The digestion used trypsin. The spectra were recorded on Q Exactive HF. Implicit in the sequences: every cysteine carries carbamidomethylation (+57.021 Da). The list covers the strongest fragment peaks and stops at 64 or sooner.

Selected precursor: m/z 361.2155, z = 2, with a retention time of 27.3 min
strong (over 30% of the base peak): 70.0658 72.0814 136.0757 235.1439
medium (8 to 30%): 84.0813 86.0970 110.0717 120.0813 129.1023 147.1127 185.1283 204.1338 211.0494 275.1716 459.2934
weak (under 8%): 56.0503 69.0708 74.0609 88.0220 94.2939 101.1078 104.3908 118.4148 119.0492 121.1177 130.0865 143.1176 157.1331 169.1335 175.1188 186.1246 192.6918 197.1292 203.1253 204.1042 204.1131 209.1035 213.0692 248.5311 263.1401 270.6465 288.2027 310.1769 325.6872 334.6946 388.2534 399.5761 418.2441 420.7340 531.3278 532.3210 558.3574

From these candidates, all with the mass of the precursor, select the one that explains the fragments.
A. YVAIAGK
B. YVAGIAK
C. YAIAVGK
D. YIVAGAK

Result: A, YVAIAGK.

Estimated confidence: high
Assigned peaks: 72.0814 imm(V), 84.0813 imm(K-NH3), 86.0970 imm(L/I), 101.1078 imm(K), 129.1023 y1-H2O, 130.0865 y1-NH3, 136.0757 imm(Y), 147.1127 y1, 157.1331 internal AI-CO, 185.1283 internal AI, 186.1246 y2-H2O, 204.1338 y2, 235.1439 a2, 263.1401 b2, 275.1716 y3, 388.2534 y4, 459.2934 y5, 558.3574 y6